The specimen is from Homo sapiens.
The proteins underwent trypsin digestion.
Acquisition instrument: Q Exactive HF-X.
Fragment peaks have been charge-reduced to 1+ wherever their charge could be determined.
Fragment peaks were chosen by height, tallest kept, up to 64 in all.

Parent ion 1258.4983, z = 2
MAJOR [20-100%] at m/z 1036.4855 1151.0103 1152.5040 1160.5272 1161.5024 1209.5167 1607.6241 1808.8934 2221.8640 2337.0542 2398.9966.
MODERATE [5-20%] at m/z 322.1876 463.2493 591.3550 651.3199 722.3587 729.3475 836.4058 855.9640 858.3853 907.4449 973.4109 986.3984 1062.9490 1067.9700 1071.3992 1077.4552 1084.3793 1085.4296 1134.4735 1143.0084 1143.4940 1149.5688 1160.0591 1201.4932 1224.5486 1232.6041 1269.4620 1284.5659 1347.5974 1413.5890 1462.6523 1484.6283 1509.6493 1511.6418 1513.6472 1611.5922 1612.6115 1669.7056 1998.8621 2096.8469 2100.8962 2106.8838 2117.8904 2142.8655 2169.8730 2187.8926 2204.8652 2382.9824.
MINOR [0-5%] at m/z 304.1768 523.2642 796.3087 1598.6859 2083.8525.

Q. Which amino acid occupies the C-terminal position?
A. Lysine (K).

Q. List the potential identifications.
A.
#1 ALHSNQANAELT[Phospho]DDEHENES[Phospho]K[Label:2H(4)] | 0.99

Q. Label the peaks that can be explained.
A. 1071.3992 (y_8), 322.1876 (b_3 +ALH), 523.2642 (b_5 +SN), 651.3199 (b_6 +Q), 722.3587 (b_7 +A), 836.4058 (b_8 +N), 907.4449 (b_9 +A), 1036.4855 (b_10 +E), 1149.5688 (b_11 +L), 463.2493 (y_4-H3PO4), 729.3475 (y_6-H3PO4), 858.3853 (y_7-H3PO4), 973.4109 (y_8-H3PO4), 1269.4620 (y_10-H3PO4), 2096.8469 (y_18-H3PO4), 304.1768 (b_3-H2O), 1232.6041 (b_12-H3PO4), 1462.6523 (b_14-H3PO4), 2100.8962 (b_19-H3PO4), 1209.5167 (parent-H3PO4^2)

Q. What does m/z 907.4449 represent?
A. m/z 907.4449 = b_9; the first 9 residues (ALHSNQANA), charge 1+.

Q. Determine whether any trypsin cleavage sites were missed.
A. No, none.

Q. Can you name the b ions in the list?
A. b3, b5, b6, b7, b8, b9, b10 and b11.